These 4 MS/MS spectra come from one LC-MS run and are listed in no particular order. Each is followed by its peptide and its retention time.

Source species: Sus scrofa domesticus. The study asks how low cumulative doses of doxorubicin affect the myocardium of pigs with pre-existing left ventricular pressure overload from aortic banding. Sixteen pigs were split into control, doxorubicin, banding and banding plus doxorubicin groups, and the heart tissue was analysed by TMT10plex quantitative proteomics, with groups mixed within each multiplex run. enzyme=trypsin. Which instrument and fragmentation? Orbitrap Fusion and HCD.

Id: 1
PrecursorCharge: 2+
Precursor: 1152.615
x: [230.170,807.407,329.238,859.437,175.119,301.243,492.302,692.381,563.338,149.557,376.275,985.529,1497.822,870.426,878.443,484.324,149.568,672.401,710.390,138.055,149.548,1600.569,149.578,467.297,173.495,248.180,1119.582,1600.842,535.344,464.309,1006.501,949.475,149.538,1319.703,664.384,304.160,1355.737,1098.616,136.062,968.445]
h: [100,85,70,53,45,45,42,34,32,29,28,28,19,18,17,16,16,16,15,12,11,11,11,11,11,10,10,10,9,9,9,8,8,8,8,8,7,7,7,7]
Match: (tmt)-VYAEN(deam)AAGLSLPSETSPLVR
Probability: 99%
Identified fragments:
ion	m/z
y1+	175.12
y4+	484.32
y6+	672.40
y9+	985.53
y10+	1098.62
y15+	1497.82
b1+	329.24
b2+	492.30
b3+	563.34
b4+	692.38
b5+	807.41
b6+	878.44
b7+	949.48
b8+	1006.50
b9+	1119.58
b11+	1319.70
y4-NH3+	467.30
a1+	301.24
a2+	464.31
a3+	535.34
a4+	664.38
tag ion	230.17
Recorded at 176.6 min

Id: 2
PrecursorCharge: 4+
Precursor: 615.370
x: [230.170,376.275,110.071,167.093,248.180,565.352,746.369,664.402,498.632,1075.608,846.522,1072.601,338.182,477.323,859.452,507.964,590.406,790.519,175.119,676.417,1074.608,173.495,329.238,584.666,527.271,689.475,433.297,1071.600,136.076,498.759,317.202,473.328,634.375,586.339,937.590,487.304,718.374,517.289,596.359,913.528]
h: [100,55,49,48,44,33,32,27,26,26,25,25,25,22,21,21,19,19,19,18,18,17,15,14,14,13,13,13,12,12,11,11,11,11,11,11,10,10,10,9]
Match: (tmt)-TGVEVGK(tmt)PTH(cam)FTVLTK(tmt)
Probability: 90%
Identified fragments:
ion	m/z
y1+	376.28
y2+	477.32
y3+	590.41
y4+	689.48
y5+	790.52
y6+	937.59
b3+	487.30
b7++	565.35
b9++	664.40
b10+++	507.96
imm H	110.07
tag ion	230.17
Recorded at 88.9 min

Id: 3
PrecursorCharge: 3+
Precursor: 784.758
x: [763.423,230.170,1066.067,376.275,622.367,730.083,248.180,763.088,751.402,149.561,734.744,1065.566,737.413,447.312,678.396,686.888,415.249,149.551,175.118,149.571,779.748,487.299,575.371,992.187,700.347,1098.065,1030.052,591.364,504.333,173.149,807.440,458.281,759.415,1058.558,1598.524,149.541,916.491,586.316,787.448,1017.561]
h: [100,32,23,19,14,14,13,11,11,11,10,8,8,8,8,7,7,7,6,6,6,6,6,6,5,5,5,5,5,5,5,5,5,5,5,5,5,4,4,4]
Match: (tmt)-K(succ)LAEK(tmt)DEEM(ox)EQAK(tmt)
Probability: 90%
Identified fragments:
ion	m/z
y1+	376.28
y2+	447.31
y3+	575.37
b1+	458.28
b6++	622.37
b7++	686.89
b8++	751.40
y5-CH4SO+	787.45
y6-CH4SO+	916.49
precursor-CH4SO+++	763.42
tag ion	230.17
Recorded at 48.3 min

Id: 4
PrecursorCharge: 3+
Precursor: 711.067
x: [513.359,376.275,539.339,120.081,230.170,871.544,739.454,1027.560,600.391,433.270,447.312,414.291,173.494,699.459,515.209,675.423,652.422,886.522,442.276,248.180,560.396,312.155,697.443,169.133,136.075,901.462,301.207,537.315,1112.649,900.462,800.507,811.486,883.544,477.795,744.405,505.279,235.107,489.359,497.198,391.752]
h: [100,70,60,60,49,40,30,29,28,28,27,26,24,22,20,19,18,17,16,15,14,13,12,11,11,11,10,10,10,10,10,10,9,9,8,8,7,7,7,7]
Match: (tmt)-AIVPSNTDFAFSLYK(tmt)
Probability: 99%
Identified fragments:
ion	m/z
y1+	376.28
y2+	539.34
y3+	652.42
y4+	739.45
y5+	886.52
b1+	301.21
b2+	414.29
b3+	513.36
b5+	697.44
b6+	811.49
b8+	1027.56
int. FS	235.11
int. PSNTD	515.21
imm F	120.08
imm Y	136.08
tag ion	230.17
Recorded at 209.9 min